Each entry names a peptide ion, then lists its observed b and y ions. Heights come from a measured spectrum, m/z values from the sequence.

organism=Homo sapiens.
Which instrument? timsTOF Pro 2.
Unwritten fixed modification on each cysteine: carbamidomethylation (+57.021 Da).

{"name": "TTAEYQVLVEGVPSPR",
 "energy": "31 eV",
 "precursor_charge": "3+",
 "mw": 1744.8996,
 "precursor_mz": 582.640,
 "peak_list": [[203.103, 566, "b(2)"], [272.172, 144, "y(2)"], [359.204, 244, "y(3)"], [403.182, 433, "b(4)"], [456.257, 988, "y(4)"], [555.325, 555, "y(5)"], [566.246, 522, "b(5)"], [612.346, 400, "y(6)"], [694.304, 122, "b(6)"], [741.389, 500, "y(7)"], [793.373, 999, "b(7)"], [840.457, 244, "y(8)"], [906.457, 300, "b(8)"], [953.541, 144, "y(9)"], [1005.525, 466, "b(9)"], [1052.610, 122, "y(10)"]]}

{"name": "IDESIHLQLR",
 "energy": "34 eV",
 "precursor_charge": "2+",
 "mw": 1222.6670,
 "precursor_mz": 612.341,
 "peak_list": [[229.118, 252, "b(2)"], [288.203, 231, "y(2)"], [358.161, 231, "b(3)"], [416.262, 547, "y(3)"], [445.193, 337, "b(4)"], [529.346, 999, "y(4)"], [666.405, 694, "y(5)"], [695.336, 799, "b(6)"], [779.489, 463, "y(6)"], [866.521, 536, "y(7)"], [995.563, 126, "y(8)"], [1049.563, 473, "b(9)"], [1110.590, 116, "y(9)"]]}

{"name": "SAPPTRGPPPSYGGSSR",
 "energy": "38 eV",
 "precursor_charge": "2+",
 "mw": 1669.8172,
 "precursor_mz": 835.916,
 "peak_list": [[610.331, 541, "b(6)"], [667.352, 208, "b(7)"], [713.321, 250, "y(7)"], [861.458, 250, "b(9)"], [1004.480, 958, "y(10)"], [1208.606, 999, "b(12)"]]}

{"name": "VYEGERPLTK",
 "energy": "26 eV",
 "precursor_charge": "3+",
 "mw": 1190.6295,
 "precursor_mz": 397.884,
 "peak_list": [[248.160, 641, "y(2)"], [307.703, 337, "y(5)++"], [367.677, 463, "b(6)++"], [458.297, 452, "y(4)"], [465.256, 410, "y(8)++"], [523.269, 652, "b(9)++"], [546.788, 368, "y(9)++"], [614.398, 116, "y(5)"], [743.441, 116, "y(6)"], [800.462, 999, "y(7)"], [929.505, 242, "y(8)"]]}

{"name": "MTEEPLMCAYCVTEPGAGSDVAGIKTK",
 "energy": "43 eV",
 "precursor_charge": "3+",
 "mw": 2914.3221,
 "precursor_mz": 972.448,
 "peak_list": [[233.095, 571, "b(2)"], [362.138, 610, "b(3)"], [491.181, 882, "b(4)"], [523.796, 545, "y(11)++"], [600.833, 999, "y(13)++"], [617.398, 285, "y(6)"], [701.317, 298, "b(6)"], [716.466, 714, "y(7)"], [832.358, 130, "b(7)"], [845.427, 389, "y(17)++"], [926.959, 700, "y(18)++"], [975.547, 493, "y(10)"], [992.389, 130, "b(8)"], [1042.493, 454, "y(20)++"], [1046.584, 130, "y(11)"], [1063.426, 480, "b(9)"], [1164.555, 402, "y(22)++"], [1200.658, 467, "y(13)"], [1213.082, 415, "y(23)++"], [1226.489, 143, "b(10)"], [1277.603, 285, "y(24)++"], [1329.701, 143, "y(14)"], [1342.124, 298, "y(25)++"], [1485.588, 130, "b(12)"]]}

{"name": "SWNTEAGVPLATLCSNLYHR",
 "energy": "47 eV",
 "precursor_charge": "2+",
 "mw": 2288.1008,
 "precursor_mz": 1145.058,
 "peak_list": [[312.178, 999, "y(2)"], [475.241, 180, "y(3)"], [489.209, 655, "b(4)"], [746.310, 344, "b(7)"], [845.379, 622, "b(8)"], [942.432, 672, "b(9)"], [949.431, 180, "y(7)"], [1234.600, 688, "y(10)"], [1444.737, 737, "y(12)"], [1543.805, 393, "y(13)"]]}

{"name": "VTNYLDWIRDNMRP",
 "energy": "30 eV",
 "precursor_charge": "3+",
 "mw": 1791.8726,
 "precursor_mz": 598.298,
 "peak_list": [[201.123, 140, "b(2)"], [272.172, 191, "y(2)"], [451.237, 155, "y(7)++"], [517.255, 347, "y(4)"], [544.277, 999, "y(8)++"], [591.314, 166, "b(5)"], [601.790, 160, "y(9)++"], [658.332, 523, "y(10)++"], [739.864, 683, "y(11)++"], [788.383, 305, "y(6)"], [796.886, 347, "y(12)++"], [839.412, 233, "b(13)++"], [847.409, 217, "y(13)++"]]}